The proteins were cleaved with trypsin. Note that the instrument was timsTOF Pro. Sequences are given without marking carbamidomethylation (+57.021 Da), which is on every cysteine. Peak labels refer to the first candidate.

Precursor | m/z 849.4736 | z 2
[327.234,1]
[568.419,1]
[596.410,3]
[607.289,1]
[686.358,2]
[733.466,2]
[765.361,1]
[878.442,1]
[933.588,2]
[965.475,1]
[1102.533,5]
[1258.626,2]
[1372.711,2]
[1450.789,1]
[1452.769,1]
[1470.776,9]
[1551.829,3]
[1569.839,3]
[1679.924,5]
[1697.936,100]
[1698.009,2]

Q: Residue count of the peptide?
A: The peptide has 16 residues.

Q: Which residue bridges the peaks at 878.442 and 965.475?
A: The step is 87.033; serine (S) has residue mass 87.032 and matches it.

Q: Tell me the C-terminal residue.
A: Residue: lysine (K).

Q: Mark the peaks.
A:
- p, 1697.936
- y14, 1470.776
- y10, 1102.533
- y15, 1569.839
- b6, 596.410
- b15, 1551.829
- y12, 1258.626
- y13^2, 686.358
- b7, 733.466
- b9, 933.588
- y7, 765.361
- b14, 1450.789
- y14-H2O, 1452.769
- y9, 965.475
- y8, 878.442
- b3, 327.234
- y5, 607.289
- a6, 568.419

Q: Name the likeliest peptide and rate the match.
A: KVVLGVHSLSATEETK
ID confidence: secure, 99%
Other contenders: n/a

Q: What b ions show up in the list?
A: b3, b6, b7, b9, b14 and b15.

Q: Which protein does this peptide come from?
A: trypsin (cfd, A0A8D0A004, Sander lucioperca), residues 79 to 94.